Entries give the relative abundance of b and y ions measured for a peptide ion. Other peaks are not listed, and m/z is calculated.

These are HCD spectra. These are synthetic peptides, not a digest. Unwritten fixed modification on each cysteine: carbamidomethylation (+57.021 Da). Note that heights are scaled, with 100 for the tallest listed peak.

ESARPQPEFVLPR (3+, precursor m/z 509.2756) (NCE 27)
136.5895,0.37% (y_2(2+))
175.1190,3.16% (y_1)
193.1315,1.22% (y_3(2+))
217.0819,1.94% (b_2)
242.6657,2.07% (y_4(2+))
272.1717,18.44% (y_2)
316.2000,6.23% (y_5(2+))
335.1694,2.47% (b_6(2+))
383.6957,2.08% (b_7(2+))
385.2558,40.26% (y_3)
429.2476,38.43% (y_7(2+))
444.2201,3.63% (b_4)
448.2170,4.06% (b_8(2+))
484.3242,54.39% (y_4)
493.2769,0.26% (y_8(2+))
521.7513,4.07% (b_9(2+))
541.8033,2.83% (y_9(2+))
571.2855,0.94% (b_10(2+))
619.8538,2.54% (y_10(2+))
631.3926,100.00% (y_5)
655.3724,17.63% (y_11(2+))
669.3315,22.68% (b_6)
698.8884,11.14% (y_12(2+))
760.4352,12.89% (y_6)
766.3842,0.58% (b_7)
857.4880,25.76% (y_7)
895.4268,6.29% (b_8)
1042.4952,2.22% (b_9)
1082.5994,0.46% (y_9)
1141.5636,0.48% (b_10)

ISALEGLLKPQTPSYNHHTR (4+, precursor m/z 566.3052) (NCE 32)
175.1190,12.44% (y_1)
201.1234,37.45% (b_2)
207.1164,2.24% (y_3(2+))
272.1605,39.53% (b_3)
275.6459,8.65% (y_4(2+))
276.1666,13.96% (y_2)
332.6673,2.81% (y_5(2+))
385.2445,17.57% (b_4)
413.2256,32.08% (y_3)
414.1988,2.42% (y_10(3+))
414.1990,2.42% (y_6(2+))
446.5497,6.99% (y_11(3+))
457.7150,3.40% (y_7(2+))
489.2480,12.01% (y_12(3+))
506.2414,45.24% (y_8(2+))
514.2871,2.23% (b_5)
526.9427,3.40% (y_13(3+))
550.2845,17.03% (y_4)
556.7653,16.47% (y_9(2+))
564.6374,2.97% (y_14(3+))
571.3086,7.54% (b_6)
583.6445,38.87% (y_15(3+))
620.7945,2.73% (y_10(2+))
626.6588,35.89% (y_16(3+))
664.3535,40.45% (y_17(3+))
669.3209,100.00% (y_11(2+))
684.3926,3.86% (b_7)
688.0325,16.22% (y_18(3+))
717.0432,14.21% (y_19(3+))
733.3684,42.92% (y_12(2+))
789.9104,21.55% (y_13(2+))
827.3907,9.66% (y_6)
846.4525,4.54% (y_14(2+))
874.9632,47.19% (y_15(2+))
914.4227,10.69% (y_7)
939.4845,32.98% (y_16(2+))
996.0265,7.53% (y_17(2+))
1011.4755,53.08% (y_8)
1112.5232,13.46% (y_9)
1240.5818,2.58% (y_10)
1337.6345,46.36% (y_11)
1465.7295,1.32% (y_12)

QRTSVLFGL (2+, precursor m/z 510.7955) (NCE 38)
132.1019,38.21% (y_1)
189.1234,50.20% (y_2)
285.1670,5.25% (b_2)
336.1918,7.63% (y_3)
343.2032,0.96% (b_6(2+))
386.2146,1.79% (b_3)
445.2481,2.20% (b_8(2+))
473.2467,12.92% (b_4)
572.3151,69.68% (b_5)
685.3992,100.00% (b_6)
832.4676,17.85% (b_7)
889.4890,17.86% (b_8)

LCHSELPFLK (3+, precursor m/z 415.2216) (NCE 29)
147.1128,40.87% (y_1)
249.6101,1.78% (b_4(2+))
252.6627,46.78% (y_4(2+))
260.1969,28.88% (y_2)
370.6734,4.64% (b_6(2+))
407.2653,17.24% (y_3)
411.1809,8.94% (b_3)
419.1998,7.57% (b_7(2+))
485.7715,7.39% (y_8(2+))
498.2129,4.70% (b_4)
504.3181,100.00% (y_4)
565.7868,60.11% (y_9(2+))
617.4021,14.06% (y_5)
627.2555,57.57% (b_5)
740.3396,13.26% (b_6)
833.4767,9.58% (y_7)
984.4608,3.99% (b_8)

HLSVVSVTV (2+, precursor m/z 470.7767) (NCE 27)
110.0706,7.04% (imm. H)
118.0863,28.59% (y_1)
219.1339,100.00% (y_2)
251.1503,13.76% (b_2)
312.1792,2.35% (b_6(2+))
338.1823,2.29% (b_3)
412.2372,29.64% (b_8(2+))
437.2507,10.13% (b_4)
536.3191,30.49% (b_5)
623.3511,41.09% (b_6)
722.4196,46.90% (b_7)
823.4672,17.60% (b_8)

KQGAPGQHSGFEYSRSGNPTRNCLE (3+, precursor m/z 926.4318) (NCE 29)
257.1608,7.43% (b_2)
385.2194,17.93% (b_4)
539.2936,1.96% (b_6)
667.3522,4.56% (b_7)
777.3599,8.95% (y_13(2+))
792.3669,5.31% (y_6)
804.4111,2.59% (b_8)
815.8896,4.51% (b_15(2+))
841.8812,3.34% (y_14(2+))
915.4154,9.90% (y_15(2+))
943.9261,9.66% (y_16(2+))
944.9379,3.92% (b_18(2+))
987.4421,20.06% (y_17(2+))
1055.9716,23.46% (y_18(2+))
1120.0009,5.76% (y_19(2+))
1147.5160,3.11% (y_10)
1148.5116,7.39% (y_20(2+))
1197.0380,100.00% (y_21(2+))
1232.5565,5.99% (y_22(2+))
1261.0673,39.26% (y_23(2+))
1325.0966,9.11% (y_24(2+))

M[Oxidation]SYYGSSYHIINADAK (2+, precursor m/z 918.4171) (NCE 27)
147.1128,15.26% (y_1)
218.1499,70.75% (y_2)
235.0747,56.35% (b_2)
333.1768,12.51% (y_3)
398.1380,80.03% (b_3)
404.2140,16.13% (y_4)
518.2569,48.22% (y_5)
561.2014,10.82% (b_4)
609.8093,2.35% (y_11(2+))
618.2228,2.63% (b_5)
631.3409,53.42% (y_6)
638.3200,13.12% (y_12(2+))
705.2549,2.12% (b_6)
719.8517,30.22% (y_13(2+))
744.4250,29.03% (y_7)
801.3834,53.22% (y_14(2+))
809.8458,8.89% (b_14(2+))
844.8994,12.96% (y_15(2+))
845.3643,6.40% (b_15(2+))
881.4839,41.70% (y_8)
955.3502,1.87% (b_8)
1044.5472,23.80% (y_9)
1092.4092,21.72% (b_9)
1131.5793,29.61% (y_10)
1205.4932,26.00% (b_10)
1218.6113,25.42% (y_11)
1275.6328,100.00% (y_12)
1318.5773,22.28% (b_11)
1432.6201,10.27% (b_12)
1438.6962,74.27% (y_13)
1503.6573,8.17% (b_13)
1601.7594,18.95% (y_14)
1618.6842,35.77% (b_14)
1688.7915,1.92% (y_15)
1689.7213,7.01% (b_15)